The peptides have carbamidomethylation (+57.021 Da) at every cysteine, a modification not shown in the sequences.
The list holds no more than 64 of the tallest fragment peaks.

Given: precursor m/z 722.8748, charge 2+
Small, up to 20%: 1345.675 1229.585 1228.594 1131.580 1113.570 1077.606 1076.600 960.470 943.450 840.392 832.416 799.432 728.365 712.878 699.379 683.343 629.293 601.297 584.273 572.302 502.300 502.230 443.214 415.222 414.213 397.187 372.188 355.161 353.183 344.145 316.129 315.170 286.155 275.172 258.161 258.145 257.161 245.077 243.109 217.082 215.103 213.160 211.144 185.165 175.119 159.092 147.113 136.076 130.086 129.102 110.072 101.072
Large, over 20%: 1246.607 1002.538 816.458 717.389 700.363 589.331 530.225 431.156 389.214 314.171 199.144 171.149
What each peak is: 101.07 (imm(Q)), 129.10 (y1-H2O), 130.09 (y1-NH3), 147.11 (y1), 159.09 (imm(W)), 171.15 (a2), 199.14 (b2), 215.10 (int(VD)), 217.08 (int(DE-CO)), 243.11 (int(NQ)), 245.08 (int(DE)), 257.16 (y2-H2O), 258.15 (y2-NH3), 258.16 (int(WV-CO)), 275.17 (y2), 286.16 (int(WV)), 314.17 (b3), 316.13 (int(EW)), 344.15 (int(VDE)), 372.19 (y3-NH3), 389.21 (y3), 414.21 (int(WVQ)), 415.22 (a4), 431.16 (int(DEW)), 443.21 (b4), 502.30 (y4), 530.23 (int(VDEW)), 572.30 (y5-NH3), 589.33 (y5), 601.30 (a5), 629.29 (b5), 699.38 (y6-H2O), 700.36 (y6-NH3), 717.39 (y6), 728.37 (b6), 799.43 (y7-NH3), 816.46 (y7), 943.45 (b8), 1002.54 (y8), 1113.57 (y9-H2O), 1131.58 (y9), 1228.59 (y10-H2O), 1229.59 (y10-NH3), 1246.61 (y10), 1345.68 (y11)
Possible sequences:
  VVDEWVQSINQK - high, 99%
Modifications: none
Theoretical neutral mass: 1443.7358 Da
Precursor error: -0.5 ppm
Protein's organism: Synechocystis sp.
Order not shown by the fragments: none

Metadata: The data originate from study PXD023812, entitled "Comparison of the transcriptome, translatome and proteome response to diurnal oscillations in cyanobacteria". Sample: Synechocystis sp. PCC 6803 substr. GT-I. The sample: strain: PCC 6803 substrain GT-I; material: cells; medium: BG-11; setting: turbidostat photobioreactor, artificial day-night light regime, 7% CO2. The proteins underwent trypsin digestion. MS instrument: Q Exactive HF | fragmentation: HCD.